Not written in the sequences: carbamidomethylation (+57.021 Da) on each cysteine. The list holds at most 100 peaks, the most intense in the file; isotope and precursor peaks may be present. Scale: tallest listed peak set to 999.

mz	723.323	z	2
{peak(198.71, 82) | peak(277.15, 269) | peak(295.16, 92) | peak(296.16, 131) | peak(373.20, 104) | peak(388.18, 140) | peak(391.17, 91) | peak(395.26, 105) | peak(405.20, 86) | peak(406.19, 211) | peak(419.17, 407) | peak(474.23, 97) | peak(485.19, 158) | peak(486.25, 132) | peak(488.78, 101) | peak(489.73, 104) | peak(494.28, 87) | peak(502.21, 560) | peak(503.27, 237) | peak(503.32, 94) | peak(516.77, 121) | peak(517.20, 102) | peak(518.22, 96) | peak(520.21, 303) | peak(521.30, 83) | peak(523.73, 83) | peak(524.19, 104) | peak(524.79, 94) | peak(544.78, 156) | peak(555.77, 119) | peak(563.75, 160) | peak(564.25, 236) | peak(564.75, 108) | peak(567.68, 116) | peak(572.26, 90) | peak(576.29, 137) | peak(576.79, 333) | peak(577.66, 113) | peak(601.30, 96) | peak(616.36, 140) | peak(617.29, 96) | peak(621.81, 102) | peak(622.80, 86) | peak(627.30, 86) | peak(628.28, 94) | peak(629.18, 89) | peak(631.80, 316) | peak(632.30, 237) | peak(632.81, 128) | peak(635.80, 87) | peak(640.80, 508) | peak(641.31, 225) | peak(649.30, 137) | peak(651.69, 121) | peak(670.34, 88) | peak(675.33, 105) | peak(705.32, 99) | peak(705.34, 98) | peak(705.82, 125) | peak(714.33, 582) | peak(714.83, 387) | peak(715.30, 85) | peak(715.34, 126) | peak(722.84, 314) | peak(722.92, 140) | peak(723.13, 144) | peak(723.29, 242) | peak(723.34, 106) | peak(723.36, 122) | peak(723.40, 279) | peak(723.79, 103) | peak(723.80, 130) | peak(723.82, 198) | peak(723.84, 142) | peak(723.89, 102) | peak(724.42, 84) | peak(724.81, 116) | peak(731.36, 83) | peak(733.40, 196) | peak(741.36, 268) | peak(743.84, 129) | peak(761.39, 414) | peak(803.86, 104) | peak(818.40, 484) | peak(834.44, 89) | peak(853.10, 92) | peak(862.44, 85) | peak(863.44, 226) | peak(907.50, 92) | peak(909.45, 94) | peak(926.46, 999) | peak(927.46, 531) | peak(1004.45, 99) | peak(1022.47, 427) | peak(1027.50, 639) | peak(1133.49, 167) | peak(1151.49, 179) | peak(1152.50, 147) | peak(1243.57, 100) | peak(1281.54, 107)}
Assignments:
y_2-H2O: 277.15
y_2: 295.16
a_4: 391.17
y_3-H2O: 406.19
b_4: 419.17
b_5-H2O: 502.21
b_5-H2O 13C: 503.27
b_5: 520.21
b_5 13C: 521.30
y_5: 628.28
b_12++: 640.80
b_7: 705.32
precursor-H2O++: 714.33
y_6: 741.36
b_8: 818.40
y_8-NH3: 909.45
y_8: 926.46
y_8 13C: 927.46
b_10-H2O: 1004.45
b_10: 1022.47
y_9: 1027.50
b_11-H2O: 1133.49
b_11: 1151.49
b_11 13C: 1152.50
y_11: 1243.57
Best match: DSDTTGKLGFEEF (99%)
Theoretical neutral mass: 1444.6358 Da
Termini: one end was not made by the enzyme

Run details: Sample from Homo sapiens. Digest: chymotrypsin. The mass spectrometer was timsTOF Pro 2. Fragment m/z values are accurate only to about 0.5.